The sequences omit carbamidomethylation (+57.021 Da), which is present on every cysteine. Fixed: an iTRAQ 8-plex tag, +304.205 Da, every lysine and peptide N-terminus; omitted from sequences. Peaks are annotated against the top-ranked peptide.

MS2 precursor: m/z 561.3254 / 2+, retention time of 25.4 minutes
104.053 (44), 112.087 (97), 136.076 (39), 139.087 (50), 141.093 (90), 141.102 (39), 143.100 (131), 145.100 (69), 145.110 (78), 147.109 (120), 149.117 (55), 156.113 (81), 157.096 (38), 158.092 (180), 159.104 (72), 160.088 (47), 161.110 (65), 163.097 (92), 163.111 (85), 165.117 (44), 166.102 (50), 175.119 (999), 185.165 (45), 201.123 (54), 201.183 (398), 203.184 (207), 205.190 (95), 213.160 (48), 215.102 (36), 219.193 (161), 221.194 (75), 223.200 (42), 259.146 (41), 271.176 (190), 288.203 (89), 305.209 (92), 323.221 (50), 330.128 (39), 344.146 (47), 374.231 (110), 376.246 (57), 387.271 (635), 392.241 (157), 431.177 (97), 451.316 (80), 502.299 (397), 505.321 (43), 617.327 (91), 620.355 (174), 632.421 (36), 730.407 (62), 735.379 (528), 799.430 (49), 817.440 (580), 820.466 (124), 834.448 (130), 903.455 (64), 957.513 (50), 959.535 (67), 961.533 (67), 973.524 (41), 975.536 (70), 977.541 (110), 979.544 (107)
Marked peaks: y1 = 175.119, y2 = 288.203, y3 = 387.271, y4 = 502.299, y5 = 617.327, y6 = 730.407, b1 = 392.241, b2 = 505.321, b3 = 620.355, b4 = 735.379, b5 = 834.448, y1-NH3 = 158.092, y2-NH3 = 271.176, internal VL-CO = 185.165, internal VL = 213.160, internal DV = 215.102, internal DDV = 330.128, internal LDD = 344.146, imm R-NH3 = 112.087
Best match: SLDDVLR (0.99)
Modifications: only the fixed ones
Chemical formula: C41[13C]7H84N13[15N]O16
Monoisotopic mass: 1120.6395 Da
Precursor error: -2.9 ppm
Explained intensity: 49%
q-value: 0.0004
Protein match: Peptidase M61 (MAE_39100, B0JQ08)
Taxon: Microcystis aeruginosa
Observed mass: 1120.636 Da
Order not shown by the fragments: none

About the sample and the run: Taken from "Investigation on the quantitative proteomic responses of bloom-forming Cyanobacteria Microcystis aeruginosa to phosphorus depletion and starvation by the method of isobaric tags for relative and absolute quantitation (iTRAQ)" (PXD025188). Sampled organism(s): Microcystis aeruginosa. The protease here was trypsin. Setup: Q Exactive HF, HCD.